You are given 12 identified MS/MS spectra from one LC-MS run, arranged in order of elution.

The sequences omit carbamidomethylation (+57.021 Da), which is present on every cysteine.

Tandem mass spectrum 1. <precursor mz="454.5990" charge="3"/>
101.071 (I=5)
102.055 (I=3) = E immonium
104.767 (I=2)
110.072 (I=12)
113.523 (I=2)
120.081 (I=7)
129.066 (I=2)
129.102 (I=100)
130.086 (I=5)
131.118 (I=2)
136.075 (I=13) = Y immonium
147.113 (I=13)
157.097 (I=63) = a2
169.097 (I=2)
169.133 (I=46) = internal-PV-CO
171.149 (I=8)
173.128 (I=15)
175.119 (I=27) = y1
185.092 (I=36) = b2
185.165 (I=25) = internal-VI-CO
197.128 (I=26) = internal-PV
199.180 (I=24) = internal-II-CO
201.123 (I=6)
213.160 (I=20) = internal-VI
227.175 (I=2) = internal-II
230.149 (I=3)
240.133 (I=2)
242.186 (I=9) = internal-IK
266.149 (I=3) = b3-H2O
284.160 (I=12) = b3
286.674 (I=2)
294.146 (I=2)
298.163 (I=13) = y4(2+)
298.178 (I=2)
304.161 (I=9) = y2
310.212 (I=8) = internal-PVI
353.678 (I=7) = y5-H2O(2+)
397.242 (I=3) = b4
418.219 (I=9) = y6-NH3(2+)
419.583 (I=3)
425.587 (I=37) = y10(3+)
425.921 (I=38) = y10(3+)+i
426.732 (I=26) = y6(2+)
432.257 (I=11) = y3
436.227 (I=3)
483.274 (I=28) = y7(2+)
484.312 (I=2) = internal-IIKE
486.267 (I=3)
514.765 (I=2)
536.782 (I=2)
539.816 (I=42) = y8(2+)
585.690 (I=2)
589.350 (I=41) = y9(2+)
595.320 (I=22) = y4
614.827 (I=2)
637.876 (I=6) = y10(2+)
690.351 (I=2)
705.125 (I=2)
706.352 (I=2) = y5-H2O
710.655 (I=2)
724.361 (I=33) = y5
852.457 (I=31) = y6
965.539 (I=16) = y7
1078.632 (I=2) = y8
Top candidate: SPVIIKEYKER (prob. 0.99)

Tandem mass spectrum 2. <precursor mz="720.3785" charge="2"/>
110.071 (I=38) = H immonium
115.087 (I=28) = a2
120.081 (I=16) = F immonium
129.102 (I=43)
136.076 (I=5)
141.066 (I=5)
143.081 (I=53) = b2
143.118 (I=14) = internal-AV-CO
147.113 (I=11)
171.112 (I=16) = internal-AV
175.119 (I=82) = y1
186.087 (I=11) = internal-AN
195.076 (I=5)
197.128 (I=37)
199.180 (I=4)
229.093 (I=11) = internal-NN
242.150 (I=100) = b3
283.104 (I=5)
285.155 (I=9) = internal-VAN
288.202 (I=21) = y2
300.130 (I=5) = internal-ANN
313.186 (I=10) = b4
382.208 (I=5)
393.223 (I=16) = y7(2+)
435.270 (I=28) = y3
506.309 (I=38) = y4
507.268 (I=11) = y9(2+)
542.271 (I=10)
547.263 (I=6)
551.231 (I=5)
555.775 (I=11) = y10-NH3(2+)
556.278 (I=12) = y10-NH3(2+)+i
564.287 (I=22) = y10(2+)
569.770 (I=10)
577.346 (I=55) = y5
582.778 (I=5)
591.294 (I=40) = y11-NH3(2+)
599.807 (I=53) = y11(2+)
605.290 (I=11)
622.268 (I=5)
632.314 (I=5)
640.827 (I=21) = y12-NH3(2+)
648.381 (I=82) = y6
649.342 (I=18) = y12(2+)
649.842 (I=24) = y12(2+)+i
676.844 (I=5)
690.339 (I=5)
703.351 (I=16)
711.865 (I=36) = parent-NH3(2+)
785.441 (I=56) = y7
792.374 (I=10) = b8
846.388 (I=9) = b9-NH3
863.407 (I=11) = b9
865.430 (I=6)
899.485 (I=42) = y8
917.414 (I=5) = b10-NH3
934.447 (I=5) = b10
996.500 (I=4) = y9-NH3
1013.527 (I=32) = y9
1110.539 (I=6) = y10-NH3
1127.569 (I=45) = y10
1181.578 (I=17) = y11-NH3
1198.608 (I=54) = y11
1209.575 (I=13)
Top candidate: AAVANNNHAAAFIR (prob. 0.99)

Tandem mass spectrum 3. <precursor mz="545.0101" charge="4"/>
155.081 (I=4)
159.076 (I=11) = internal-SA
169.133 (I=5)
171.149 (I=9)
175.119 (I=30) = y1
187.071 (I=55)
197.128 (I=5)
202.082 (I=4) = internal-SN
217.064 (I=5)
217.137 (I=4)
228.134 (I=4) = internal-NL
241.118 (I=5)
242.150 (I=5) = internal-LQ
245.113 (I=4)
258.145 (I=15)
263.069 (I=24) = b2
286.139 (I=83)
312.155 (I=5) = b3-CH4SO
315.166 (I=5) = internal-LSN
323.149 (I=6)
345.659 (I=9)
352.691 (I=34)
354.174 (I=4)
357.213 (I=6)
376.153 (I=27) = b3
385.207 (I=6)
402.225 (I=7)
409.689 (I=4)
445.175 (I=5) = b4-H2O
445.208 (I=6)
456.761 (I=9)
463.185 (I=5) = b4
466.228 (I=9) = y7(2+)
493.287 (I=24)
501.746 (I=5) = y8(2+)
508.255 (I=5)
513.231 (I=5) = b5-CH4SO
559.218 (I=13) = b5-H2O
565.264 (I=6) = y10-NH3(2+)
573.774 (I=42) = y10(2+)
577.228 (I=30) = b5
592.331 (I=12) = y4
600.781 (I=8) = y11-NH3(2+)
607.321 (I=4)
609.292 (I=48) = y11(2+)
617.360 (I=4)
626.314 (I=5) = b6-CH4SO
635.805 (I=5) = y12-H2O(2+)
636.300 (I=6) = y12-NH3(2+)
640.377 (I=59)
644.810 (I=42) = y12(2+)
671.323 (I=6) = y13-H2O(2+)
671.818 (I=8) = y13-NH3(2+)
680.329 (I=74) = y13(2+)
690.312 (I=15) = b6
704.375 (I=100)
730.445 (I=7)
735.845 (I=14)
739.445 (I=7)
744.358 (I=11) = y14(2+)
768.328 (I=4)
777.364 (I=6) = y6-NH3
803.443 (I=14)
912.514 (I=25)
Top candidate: M(ox)DLSNLQAAAGSAHSDNFRR (prob. 0.99)

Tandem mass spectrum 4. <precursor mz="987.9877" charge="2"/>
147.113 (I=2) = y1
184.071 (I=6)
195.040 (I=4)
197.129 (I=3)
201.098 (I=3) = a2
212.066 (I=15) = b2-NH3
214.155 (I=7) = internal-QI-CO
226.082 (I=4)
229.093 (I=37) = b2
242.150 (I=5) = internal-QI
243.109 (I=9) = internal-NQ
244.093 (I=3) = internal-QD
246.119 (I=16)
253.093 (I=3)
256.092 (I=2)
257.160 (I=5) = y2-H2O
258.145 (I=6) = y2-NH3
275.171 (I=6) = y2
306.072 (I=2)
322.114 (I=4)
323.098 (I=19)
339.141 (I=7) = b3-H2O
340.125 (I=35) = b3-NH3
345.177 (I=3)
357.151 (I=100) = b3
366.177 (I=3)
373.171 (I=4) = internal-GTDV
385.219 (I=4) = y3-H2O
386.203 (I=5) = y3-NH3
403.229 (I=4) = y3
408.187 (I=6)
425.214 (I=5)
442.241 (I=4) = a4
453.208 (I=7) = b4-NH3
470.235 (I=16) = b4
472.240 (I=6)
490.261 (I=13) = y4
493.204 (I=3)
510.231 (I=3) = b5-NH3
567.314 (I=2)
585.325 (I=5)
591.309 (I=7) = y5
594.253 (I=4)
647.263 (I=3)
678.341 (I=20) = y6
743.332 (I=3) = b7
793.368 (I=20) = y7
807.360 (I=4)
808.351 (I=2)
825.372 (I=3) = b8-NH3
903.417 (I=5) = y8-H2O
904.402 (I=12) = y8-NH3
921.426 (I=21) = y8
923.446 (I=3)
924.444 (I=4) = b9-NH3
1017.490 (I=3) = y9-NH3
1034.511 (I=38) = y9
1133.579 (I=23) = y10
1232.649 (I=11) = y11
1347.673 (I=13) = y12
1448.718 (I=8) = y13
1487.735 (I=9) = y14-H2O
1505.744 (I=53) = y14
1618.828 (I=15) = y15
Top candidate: NNQIGTDVVIQDSTSQQK (prob. 0.99)

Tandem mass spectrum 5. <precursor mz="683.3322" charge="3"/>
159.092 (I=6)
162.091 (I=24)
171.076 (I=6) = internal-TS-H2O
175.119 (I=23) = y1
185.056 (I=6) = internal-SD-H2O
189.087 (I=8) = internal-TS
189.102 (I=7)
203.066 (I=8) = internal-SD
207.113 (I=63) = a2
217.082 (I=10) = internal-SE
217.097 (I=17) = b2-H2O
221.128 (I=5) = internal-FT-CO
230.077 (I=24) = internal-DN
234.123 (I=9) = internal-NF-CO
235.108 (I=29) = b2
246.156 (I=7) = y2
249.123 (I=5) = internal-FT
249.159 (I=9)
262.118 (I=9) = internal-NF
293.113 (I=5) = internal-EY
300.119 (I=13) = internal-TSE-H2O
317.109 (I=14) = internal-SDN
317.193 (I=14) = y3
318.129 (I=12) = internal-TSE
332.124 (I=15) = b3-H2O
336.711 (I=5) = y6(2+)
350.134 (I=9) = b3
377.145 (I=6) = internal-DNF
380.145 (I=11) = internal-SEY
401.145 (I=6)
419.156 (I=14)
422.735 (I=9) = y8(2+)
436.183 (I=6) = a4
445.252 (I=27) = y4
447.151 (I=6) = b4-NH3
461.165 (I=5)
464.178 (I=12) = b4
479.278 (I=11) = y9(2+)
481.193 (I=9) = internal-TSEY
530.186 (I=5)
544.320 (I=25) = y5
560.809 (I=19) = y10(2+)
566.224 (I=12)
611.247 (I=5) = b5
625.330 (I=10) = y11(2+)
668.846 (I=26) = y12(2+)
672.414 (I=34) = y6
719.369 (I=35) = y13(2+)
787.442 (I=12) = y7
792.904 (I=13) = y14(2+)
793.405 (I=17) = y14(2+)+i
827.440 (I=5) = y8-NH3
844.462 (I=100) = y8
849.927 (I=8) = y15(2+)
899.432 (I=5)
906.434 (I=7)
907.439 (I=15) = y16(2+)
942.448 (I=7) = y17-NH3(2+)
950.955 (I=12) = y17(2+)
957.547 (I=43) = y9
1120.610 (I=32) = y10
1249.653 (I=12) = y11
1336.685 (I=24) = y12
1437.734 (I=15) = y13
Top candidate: FSDNFTSEYIGDKVQAAR (prob. 0.99)

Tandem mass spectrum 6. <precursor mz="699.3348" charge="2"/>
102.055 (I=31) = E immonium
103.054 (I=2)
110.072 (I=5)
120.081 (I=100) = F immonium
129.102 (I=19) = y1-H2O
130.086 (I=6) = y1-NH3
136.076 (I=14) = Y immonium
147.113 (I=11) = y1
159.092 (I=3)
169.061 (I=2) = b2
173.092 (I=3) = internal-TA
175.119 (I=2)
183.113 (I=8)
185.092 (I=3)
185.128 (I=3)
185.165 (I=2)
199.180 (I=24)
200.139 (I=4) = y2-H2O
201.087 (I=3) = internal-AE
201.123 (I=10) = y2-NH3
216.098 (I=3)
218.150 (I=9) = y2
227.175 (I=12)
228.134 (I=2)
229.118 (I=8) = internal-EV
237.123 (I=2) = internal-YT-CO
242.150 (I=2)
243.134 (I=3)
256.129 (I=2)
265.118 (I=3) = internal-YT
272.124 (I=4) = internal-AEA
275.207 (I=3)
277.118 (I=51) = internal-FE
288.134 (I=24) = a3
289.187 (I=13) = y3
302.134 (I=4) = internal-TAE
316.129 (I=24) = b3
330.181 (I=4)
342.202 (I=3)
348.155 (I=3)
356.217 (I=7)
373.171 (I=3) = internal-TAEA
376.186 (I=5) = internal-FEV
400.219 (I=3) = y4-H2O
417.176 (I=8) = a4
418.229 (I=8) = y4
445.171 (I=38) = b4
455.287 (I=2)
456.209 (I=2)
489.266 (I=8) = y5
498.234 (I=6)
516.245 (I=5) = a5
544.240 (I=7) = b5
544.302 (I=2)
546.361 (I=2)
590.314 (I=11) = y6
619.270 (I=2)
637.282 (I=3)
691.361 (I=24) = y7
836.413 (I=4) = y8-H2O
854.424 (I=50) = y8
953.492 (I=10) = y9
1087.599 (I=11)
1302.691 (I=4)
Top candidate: (pyro)-QGFEVYTTAEAAK (prob. 0.99)
Looks chimeric with: LIEVIAGVNTPDETVSAIKK, charge 3, m/z 699.73; its peaks: b2 227.175, y2 275.207, b3 356.217, b4 455.287, y5 546.361, y10 1087.599, y12 1302.691

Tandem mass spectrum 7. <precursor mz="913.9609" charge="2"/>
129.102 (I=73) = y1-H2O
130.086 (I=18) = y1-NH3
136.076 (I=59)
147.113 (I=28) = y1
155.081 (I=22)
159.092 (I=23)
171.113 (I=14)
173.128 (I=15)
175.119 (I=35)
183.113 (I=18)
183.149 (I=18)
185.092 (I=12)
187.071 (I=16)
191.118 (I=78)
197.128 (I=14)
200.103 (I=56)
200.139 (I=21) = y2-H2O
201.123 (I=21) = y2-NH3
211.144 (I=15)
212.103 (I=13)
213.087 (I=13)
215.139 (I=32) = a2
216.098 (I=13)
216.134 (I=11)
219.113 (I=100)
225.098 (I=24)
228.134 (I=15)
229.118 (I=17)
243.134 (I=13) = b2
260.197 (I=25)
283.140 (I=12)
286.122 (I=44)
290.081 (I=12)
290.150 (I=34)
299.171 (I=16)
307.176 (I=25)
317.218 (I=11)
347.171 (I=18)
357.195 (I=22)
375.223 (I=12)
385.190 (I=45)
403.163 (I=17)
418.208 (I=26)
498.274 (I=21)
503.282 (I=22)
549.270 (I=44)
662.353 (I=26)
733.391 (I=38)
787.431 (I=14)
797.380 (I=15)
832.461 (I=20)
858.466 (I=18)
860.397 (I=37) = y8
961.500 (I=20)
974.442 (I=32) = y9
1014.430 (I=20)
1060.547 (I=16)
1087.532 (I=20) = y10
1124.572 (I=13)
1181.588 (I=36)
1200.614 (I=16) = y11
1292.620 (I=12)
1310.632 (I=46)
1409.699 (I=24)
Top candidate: EIPGMVIINPSDDVEAK (prob. 0.90)

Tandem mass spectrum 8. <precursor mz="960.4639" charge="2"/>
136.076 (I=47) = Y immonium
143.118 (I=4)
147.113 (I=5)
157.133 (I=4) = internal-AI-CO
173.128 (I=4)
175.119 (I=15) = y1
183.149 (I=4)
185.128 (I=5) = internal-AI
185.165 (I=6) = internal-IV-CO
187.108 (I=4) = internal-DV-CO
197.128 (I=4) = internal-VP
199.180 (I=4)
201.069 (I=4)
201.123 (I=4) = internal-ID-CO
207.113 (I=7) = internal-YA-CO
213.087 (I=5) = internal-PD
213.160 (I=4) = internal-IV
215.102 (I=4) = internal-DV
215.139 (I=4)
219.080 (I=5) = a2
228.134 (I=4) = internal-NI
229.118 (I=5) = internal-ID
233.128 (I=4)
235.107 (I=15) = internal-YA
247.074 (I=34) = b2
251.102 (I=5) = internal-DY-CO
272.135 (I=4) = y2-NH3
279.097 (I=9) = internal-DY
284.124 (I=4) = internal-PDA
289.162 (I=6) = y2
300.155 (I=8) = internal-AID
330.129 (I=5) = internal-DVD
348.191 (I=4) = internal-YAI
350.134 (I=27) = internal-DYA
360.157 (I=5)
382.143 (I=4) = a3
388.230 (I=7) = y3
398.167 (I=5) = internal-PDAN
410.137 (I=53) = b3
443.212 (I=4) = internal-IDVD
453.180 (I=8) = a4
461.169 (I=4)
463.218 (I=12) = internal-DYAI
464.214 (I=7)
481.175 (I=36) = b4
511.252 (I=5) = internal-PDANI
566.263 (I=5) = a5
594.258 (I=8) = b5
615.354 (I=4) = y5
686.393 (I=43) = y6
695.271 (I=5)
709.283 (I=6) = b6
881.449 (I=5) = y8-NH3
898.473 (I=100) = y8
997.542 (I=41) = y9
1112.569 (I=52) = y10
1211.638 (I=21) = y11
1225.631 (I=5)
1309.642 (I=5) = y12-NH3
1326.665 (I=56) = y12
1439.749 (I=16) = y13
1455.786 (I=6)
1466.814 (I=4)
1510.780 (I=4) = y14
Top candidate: MDYAIDVDVPDANIVNR (prob. 0.99)

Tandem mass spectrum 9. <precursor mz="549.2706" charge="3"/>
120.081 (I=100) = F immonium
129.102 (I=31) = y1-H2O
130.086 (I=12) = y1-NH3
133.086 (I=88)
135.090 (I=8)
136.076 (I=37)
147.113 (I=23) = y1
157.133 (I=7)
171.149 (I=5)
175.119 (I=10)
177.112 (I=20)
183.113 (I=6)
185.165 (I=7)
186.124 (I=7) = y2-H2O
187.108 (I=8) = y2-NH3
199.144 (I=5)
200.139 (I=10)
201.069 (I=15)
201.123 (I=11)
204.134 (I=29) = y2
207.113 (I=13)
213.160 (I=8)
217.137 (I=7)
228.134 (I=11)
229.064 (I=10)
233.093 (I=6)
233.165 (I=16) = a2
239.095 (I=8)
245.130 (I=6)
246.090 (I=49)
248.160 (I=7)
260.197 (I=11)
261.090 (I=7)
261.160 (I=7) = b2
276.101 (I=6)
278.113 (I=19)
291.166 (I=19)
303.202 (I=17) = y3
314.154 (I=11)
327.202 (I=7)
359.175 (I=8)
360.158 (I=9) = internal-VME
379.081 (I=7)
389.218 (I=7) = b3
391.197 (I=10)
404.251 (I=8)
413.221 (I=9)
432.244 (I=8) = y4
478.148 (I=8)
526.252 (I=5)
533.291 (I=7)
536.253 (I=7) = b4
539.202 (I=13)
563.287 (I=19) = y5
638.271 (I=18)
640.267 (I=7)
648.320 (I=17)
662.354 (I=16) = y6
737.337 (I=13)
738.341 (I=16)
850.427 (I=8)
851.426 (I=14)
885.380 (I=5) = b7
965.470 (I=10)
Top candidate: FIQM(ox)FSDVVMEVGK (prob. 0.99)

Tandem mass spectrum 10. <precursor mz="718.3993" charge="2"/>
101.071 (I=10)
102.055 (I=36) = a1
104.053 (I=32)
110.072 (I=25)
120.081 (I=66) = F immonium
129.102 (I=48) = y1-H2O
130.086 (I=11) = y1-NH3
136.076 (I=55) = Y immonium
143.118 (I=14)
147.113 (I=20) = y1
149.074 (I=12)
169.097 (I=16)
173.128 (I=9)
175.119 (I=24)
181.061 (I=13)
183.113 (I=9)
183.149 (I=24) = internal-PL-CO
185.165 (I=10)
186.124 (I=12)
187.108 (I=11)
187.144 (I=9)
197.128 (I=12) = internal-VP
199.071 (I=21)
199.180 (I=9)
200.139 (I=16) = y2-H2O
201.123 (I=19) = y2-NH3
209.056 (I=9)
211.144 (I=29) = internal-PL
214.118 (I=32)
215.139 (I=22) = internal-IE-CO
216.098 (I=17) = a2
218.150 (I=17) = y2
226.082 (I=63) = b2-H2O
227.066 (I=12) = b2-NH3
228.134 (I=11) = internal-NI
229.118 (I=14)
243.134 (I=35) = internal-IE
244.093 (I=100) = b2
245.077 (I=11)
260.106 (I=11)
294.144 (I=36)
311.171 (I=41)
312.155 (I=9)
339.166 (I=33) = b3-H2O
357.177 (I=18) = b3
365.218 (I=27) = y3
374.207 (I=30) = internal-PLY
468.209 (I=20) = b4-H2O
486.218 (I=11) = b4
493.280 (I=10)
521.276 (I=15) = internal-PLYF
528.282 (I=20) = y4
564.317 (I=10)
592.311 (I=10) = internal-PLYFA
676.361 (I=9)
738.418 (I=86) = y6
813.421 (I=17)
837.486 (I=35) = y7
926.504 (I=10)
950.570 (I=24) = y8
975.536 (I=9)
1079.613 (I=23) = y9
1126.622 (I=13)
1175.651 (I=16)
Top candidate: ENIEIVPLYFAK (prob. 0.99)

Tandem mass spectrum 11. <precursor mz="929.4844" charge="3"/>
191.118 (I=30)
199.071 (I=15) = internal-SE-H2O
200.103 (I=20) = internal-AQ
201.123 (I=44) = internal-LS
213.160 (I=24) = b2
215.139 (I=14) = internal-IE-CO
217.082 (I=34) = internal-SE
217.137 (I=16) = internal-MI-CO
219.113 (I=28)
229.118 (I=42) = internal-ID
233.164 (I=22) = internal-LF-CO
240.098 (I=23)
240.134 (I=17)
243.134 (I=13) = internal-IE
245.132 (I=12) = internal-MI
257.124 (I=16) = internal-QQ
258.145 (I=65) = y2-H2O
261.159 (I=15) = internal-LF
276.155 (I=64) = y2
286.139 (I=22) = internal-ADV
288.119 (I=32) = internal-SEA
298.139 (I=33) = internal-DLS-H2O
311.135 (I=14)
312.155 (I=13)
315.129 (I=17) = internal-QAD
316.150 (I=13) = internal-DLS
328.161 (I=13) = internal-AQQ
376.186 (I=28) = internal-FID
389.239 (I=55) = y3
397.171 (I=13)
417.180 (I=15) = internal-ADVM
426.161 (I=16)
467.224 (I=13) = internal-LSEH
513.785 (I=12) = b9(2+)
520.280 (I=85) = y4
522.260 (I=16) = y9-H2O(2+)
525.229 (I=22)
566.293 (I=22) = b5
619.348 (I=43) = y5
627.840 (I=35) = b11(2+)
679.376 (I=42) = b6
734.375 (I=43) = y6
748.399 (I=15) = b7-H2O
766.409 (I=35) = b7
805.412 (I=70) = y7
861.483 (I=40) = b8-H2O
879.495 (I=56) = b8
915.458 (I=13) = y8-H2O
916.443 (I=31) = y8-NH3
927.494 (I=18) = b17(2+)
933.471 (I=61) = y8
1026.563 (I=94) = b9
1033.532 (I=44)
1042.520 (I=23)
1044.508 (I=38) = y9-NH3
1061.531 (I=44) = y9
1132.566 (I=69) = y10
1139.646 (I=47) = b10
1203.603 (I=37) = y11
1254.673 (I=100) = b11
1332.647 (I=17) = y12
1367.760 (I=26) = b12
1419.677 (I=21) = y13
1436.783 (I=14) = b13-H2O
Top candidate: VLSEHLSLFIDLSEAAQQADVMIEK (prob. 0.99)

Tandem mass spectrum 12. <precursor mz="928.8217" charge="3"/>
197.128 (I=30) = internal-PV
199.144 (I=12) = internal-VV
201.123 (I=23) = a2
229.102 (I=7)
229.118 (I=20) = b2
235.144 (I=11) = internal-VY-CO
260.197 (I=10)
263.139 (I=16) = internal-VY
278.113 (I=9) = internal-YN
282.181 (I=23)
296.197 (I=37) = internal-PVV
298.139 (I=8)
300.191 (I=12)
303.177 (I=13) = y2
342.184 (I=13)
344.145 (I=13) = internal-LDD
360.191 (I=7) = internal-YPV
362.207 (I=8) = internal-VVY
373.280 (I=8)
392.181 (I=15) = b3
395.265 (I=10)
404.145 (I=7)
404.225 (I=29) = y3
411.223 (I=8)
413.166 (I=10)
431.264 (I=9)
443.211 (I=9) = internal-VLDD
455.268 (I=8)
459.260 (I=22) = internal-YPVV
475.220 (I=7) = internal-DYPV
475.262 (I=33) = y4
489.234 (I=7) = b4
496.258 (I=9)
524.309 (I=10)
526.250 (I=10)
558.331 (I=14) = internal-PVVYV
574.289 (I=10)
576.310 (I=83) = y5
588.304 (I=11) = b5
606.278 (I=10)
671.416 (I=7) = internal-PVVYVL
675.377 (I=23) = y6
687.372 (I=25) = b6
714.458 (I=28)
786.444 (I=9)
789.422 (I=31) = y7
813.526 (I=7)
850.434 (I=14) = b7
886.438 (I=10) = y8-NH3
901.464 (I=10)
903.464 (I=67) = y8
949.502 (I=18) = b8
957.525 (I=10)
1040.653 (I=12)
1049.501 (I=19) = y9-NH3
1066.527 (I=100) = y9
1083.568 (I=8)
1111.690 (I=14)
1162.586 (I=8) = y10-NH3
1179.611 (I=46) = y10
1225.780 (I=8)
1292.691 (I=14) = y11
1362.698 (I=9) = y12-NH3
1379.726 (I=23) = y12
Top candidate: LDYPVVYVLDDISLLYNNVTATQR (prob. 0.99)

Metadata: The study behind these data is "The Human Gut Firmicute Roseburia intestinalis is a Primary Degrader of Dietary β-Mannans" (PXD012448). The sample under study is from Roseburia intestinalis L1-82. Digestion was done with trypsin. Setup: Q Exactive, HCD.